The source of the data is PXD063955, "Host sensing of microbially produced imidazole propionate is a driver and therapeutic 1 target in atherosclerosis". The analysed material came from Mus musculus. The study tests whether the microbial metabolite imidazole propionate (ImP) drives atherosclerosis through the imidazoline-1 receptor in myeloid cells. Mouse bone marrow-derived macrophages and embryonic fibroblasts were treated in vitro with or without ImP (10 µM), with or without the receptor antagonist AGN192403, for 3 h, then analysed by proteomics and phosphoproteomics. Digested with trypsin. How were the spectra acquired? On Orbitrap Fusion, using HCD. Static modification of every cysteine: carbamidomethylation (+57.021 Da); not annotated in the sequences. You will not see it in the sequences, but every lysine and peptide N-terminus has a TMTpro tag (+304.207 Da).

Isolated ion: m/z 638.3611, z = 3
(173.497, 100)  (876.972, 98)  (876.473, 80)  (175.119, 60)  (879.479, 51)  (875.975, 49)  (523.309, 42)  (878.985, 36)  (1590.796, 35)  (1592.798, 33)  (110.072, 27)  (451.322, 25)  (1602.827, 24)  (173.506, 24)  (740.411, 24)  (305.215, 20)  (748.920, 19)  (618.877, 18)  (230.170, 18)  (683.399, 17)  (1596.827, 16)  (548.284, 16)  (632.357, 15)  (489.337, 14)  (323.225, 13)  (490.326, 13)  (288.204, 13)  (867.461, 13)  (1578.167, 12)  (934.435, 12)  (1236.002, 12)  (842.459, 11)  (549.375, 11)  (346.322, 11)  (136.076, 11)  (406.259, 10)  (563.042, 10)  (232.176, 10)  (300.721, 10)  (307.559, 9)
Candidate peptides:
* EKLQEEMLQ(deam)R [0.95]
Elemental formula: C70[13C]14H143N17[15N]4O26S
Theoretical neutral mass: 1912.0585 Da
Intensity explained: 22%
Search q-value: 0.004
Species: Mus musculus
Identified fragments:
175.119,y1
740.411,y9++
305.215,tag ion
748.920,b7++
618.877,b5++
683.399,b6++
548.284,y4
632.357,p-H2O+++
490.326,b3++
934.435,y7
406.259,a1